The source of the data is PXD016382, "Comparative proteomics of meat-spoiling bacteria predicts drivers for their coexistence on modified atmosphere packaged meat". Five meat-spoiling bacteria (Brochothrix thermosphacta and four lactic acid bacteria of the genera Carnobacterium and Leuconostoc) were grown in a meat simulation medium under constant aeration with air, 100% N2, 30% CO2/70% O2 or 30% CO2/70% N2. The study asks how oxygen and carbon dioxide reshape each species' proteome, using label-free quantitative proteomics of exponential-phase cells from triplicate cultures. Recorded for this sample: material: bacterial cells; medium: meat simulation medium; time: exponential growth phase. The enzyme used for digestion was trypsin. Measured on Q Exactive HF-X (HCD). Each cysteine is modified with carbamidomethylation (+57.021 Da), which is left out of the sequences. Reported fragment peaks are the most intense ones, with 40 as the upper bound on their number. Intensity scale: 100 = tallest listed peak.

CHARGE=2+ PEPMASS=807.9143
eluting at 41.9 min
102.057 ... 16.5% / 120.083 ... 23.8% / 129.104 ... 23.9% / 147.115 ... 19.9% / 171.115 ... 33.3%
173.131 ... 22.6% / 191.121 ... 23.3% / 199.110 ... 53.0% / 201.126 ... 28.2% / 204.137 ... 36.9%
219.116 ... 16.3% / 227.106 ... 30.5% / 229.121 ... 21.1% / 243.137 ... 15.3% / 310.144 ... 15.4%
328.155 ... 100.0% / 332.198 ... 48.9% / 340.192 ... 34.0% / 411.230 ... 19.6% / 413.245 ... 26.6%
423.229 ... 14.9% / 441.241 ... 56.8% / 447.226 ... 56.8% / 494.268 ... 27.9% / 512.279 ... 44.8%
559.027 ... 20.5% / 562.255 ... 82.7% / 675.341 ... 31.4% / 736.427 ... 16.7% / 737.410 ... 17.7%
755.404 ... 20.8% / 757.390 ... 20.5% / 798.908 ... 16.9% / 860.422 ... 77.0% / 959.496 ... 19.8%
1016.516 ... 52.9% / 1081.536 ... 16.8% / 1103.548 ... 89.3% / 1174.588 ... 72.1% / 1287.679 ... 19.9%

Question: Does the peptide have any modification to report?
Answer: Yes, this peptide carries deamidation on N12.

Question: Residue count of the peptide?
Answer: Its length is 17 residues.

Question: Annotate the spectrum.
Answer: {"102.057": "imm E", "129.104": "y1-18", "147.115": "y1", "171.115": "a2", "199.110": "b2", "201.126": "internal LN[+0.9840]-28", "204.137": "y2", "227.106": "internal PE", "229.121": "internal LN[+0.9840]", "243.137": "internal EL", "310.144": "b3-18", "328.155": "b3", "332.198": "y4", "340.192": "internal PEL", "411.230": "internal PELA", "413.245": "a4", "423.229": "b4-18", "441.241": "b4", "447.226": "y5", "494.268": "b5-18", "512.279": "b5", "562.255": "y6", "675.341": "y7", "755.404": "b8", "757.390": "y16^2+", "798.908": "precursor-18^2+", "860.422": "y9", "959.496": "y10", "1016.516": "y11", "1103.548": "y12", "1174.588": "y13", "1287.679": "y14"}

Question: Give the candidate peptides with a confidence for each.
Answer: TPELASGVGQLN[+0.9840]DGAGK - confident

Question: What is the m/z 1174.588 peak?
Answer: mz=1174.588; ion=y13; description=the last 13 residues (ASGVGQLNDGAGK), charge 1+

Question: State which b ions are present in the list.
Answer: b2, b3, b4, b5 and b8.

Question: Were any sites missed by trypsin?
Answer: No.